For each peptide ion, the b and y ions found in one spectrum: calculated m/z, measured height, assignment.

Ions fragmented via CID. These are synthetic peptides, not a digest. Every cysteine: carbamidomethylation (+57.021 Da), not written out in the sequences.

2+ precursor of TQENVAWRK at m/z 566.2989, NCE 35
1) 230.114 : 0.47 (b2+)
2) 280.669 : 0.02 (y4++)
3) 303.214 : 0.25 (y2+)
4) 359.156 : 0.21 (b3+)
5) 387.224 : 0.04 (y6++)
6) 451.746 : 0.28 (y7++)
7) 473.199 : 0.18 (b4+)
8) 489.293 : 0.46 (y3+)
9) 493.246 : 0.11 (b8++)
10) 515.775 : 0.16 (y8++)
11) 560.330 : 0.72 (y4+)
12) 572.267 : 0.05 (b5+)
13) 643.305 : 0.09 (b6+)
14) 659.399 : 0.30 (y5+)
15) 773.442 : 0.67 (y6+)
16) 829.384 : 0.05 (b7+)
17) 902.484 : 1.00 (y7+)
18) 985.485 : 0.23 (b8+)

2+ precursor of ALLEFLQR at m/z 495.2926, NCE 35
1) 175.119 : 0.10 (y1+)
2) 185.128 : 0.33 (b2+)
3) 298.213 : 0.22 (b3+)
4) 303.178 : 0.27 (y2+)
5) 403.232 : 0.89 (y6++)
6) 416.262 : 0.27 (y3+)
7) 427.255 : 0.24 (b4+)
8) 459.774 : 0.08 (y7++)
9) 563.330 : 0.62 (y4+)
10) 574.324 : 0.15 (b5+)
11) 687.408 : 0.21 (b6+)
12) 692.373 : 0.78 (y5+)
13) 805.457 : 1.00 (y6+)
14) 815.466 : 0.17 (b7+)

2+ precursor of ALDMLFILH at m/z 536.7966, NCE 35
1) 156.077 : 0.02 (y1+)
2) 185.128 : 0.16 (b2+)
3) 269.161 : 0.08 (y2+)
4) 300.155 : 0.23 (b3+)
5) 382.245 : 0.29 (y3+)
6) 431.196 : 0.28 (b4+)
7) 444.736 : 0.05 (y7++)
8) 501.278 : 0.08 (y8++)
9) 529.313 : 0.64 (y4+)
10) 544.280 : 0.20 (b5+)
11) 642.397 : 0.40 (y5+)
12) 691.348 : 0.28 (b6+)
13) 773.438 : 0.22 (y6+)
14) 804.432 : 0.10 (b7+)
15) 888.465 : 1.00 (y7+)
16) 917.516 : 0.09 (b8+)